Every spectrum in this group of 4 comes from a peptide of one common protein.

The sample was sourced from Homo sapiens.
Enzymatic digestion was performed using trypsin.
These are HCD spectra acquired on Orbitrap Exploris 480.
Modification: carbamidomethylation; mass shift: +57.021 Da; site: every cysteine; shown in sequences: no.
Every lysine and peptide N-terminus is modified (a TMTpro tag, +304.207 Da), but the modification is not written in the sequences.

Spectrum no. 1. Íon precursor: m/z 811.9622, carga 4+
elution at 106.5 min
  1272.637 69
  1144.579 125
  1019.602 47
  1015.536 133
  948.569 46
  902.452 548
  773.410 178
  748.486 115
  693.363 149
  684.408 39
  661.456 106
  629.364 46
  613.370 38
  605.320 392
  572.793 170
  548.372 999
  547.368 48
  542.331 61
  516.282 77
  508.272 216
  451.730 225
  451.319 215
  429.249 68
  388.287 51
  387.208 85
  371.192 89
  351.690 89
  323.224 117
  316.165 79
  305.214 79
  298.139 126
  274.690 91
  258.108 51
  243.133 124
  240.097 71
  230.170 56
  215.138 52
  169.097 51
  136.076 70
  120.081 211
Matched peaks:
y1+	451.32
y2+	548.37
y2++	274.69
y3+	661.46
y4+	748.49
y6+	948.57
y7+	1019.60
b3+	605.32
b5+	773.41
b6+	902.45
b7+	1015.54
b8+	1144.58
b9+	1272.64
internal PA	169.10
internal EL-CO	215.14
internal EQ-H2O	240.10
internal EL	243.13
internal EQ	258.11
internal PAE	298.14
internal PAF	316.17
internal LEQ	371.19
internal PAFI	429.25
internal PAFIL	542.33
internal PAFILA	613.37
imm. F	120.08
cleaved tag	305.21
Sequence: NADPAELEQIVLSPAFILAAESLPK [near certain]

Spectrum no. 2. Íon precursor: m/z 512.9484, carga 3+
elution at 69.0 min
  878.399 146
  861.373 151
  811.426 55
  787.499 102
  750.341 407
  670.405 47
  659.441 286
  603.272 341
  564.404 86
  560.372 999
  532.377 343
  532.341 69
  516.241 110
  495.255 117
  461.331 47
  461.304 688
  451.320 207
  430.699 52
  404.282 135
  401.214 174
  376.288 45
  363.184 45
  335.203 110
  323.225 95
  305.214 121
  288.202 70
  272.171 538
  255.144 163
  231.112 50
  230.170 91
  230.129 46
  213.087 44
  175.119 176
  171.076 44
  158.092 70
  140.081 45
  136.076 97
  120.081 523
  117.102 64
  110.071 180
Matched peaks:
y1+	175.12
y2+	272.17
y3+	401.21
y4+	516.24
y5+	603.27
y6+	750.34
y7+	878.40
b1+	404.28
b2+	461.30
b3+	560.37
b4+	659.44
b5+	787.50
y1-NH3+	158.09
y2-NH3+	255.14
y7-NH3+	861.37
y7-H2O++	430.70
a1+	376.29
a3+	532.38
imm. F	120.08
cleaved tag	305.21
Sequence: VGVVQFSDEPR [near certain]

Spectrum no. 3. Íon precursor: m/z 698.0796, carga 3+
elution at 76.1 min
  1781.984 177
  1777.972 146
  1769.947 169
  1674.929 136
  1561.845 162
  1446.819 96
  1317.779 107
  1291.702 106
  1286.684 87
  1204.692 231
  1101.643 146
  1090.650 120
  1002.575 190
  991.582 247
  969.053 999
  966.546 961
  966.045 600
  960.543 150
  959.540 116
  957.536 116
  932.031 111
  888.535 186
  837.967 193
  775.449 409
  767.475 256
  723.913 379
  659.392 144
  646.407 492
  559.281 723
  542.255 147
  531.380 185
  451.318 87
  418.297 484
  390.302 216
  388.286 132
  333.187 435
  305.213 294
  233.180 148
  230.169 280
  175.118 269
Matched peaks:
y1+	175.12
y3+	333.19
y5+	559.28
y6+	991.58
y7+	1090.65
y8+	1204.69
y9+	1317.78
y9++	659.39
y10+	1446.82
y10++	723.91
y11+	1561.85
y12+	1674.93
y12++	837.97
b1+	418.30
b2+	531.38
b3+	646.41
b4+	775.45
b5+	888.54
b6+	1002.58
b7+	1101.64
b8++	767.48
y5-NH3+	542.26
a1+	390.30
cleaved tag	305.21
Sequence: IIDELNVKPEGTR [near certain]

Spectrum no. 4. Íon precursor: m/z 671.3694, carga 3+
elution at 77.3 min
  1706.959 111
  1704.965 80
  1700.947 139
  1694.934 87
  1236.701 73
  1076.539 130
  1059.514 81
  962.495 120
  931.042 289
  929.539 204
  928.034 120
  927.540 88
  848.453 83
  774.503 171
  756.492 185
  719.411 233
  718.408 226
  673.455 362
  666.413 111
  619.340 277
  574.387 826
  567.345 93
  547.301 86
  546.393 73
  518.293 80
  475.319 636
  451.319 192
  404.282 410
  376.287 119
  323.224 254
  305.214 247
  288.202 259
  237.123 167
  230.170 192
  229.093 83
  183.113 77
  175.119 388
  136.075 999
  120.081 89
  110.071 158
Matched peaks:
y1+	175.12
y2+	288.20
y4+	518.29
y5+	619.34
y6+	718.41
b1+	404.28
b2+	475.32
b3+	574.39
b4+	673.46
b5+	774.50
b5-H2O+	756.49
a1+	376.29
a3+	546.39
internal NN	229.09
imm. Y	136.08
cleaved tag	305.21
Sequence: VAVVTYNNEVTTEIR [near certain]

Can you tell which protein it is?
Collagen alpha-3(VI) chain (COL6A3, P12111).